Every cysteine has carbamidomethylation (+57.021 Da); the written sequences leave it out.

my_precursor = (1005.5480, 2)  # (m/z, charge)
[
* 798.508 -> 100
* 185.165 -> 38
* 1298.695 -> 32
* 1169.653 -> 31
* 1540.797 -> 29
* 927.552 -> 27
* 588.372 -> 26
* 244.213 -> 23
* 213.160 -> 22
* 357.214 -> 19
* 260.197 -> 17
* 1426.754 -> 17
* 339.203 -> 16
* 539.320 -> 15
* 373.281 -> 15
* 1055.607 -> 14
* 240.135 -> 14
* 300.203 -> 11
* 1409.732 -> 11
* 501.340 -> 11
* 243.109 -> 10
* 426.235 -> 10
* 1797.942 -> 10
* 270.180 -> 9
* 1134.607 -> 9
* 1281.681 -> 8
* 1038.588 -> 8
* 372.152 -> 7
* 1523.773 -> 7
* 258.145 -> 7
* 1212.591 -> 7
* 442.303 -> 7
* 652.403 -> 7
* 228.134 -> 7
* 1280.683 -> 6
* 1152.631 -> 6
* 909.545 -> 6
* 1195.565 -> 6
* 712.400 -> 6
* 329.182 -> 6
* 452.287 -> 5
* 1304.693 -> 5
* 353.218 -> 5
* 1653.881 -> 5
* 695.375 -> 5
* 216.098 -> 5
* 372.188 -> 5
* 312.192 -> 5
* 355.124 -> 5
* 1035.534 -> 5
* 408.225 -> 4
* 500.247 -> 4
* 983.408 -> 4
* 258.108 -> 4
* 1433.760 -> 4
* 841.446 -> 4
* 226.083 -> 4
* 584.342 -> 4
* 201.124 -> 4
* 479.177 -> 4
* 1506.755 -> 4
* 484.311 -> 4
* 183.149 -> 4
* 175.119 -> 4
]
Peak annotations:
* 260.20 = y2 +LK
* 373.28 = y3 +L
* 501.34 = y4 +Q
* 588.37 = y5 +S
* 798.51 = y7 +PL
* 927.55 = y8 +E
* 1055.61 = y9 +Q
* 1169.65 = y10 +N
* 1298.70 = y11 +E
* 1426.75 = y12 +Q
* 1540.80 = y13 +N
* 1653.88 = y14 +L
* 1797.94 = y16 +GS
* 213.16 = b2 +VI
* 270.18 = b3 +G
* 357.21 = b4 +S
* 584.34 = b6 +LN
* 712.40 = b7 +Q
* 841.45 = b8 +E
* 1212.59 = b11 +NQE
* 484.31 = y4-NH3
* 909.55 = y8-H2O
* 1038.59 = y9-NH3
* 1152.63 = y10-NH3
* 1280.68 = y11-H2O
* 1281.68 = y11-NH3
* 1409.73 = y12-NH3
* 1523.77 = y13-NH3
* 339.20 = b4-H2O
* 452.29 = b5-H2O
* 695.38 = b7-NH3
* 1195.57 = b11-NH3
* 185.17 = a2
* 201.12 = internal SL
* 216.10 = internal SQ
* 228.13 = internal LN
* 240.14 = internal IGS-H2O
* 243.11 = internal NQ
* 258.11 = internal QE
* 258.15 = internal IGS
* 329.18 = internal LSQ
* 372.15 = internal NQE
* 372.19 = internal GSLN
* 426.24 = internal PLSQ
* 539.32 = internal PLSQL
* 652.40 = internal PLSQLL
Plausible peptides:
  VIGSLNQENQEPLSQLLK [firm, 99%]
Modified residues: none | Theoretical neutral mass: 2009.0793 Da | Mass error: +1.1 ppm | Share of listed intensity explained: 85% | Precursor neutral mass: 2009.081 Da | Residues whose order the peaks leave open: V1-I2, P12-L13, L17-K18

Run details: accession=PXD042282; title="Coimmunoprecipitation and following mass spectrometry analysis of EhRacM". The sample derives from Entamoeba histolytica HM-1:IMSS. The sample: strain: HM-1:IMSS; material: trophozoites; genotype: empty vector (pEhEx-HA mock); treatment: DSP crosslinking; medium: BIS medium; extract: anti-HA co-immunoprecipitation eluate. Protease for the digest: trypsin. Measured on Orbitrap Fusion Lumos.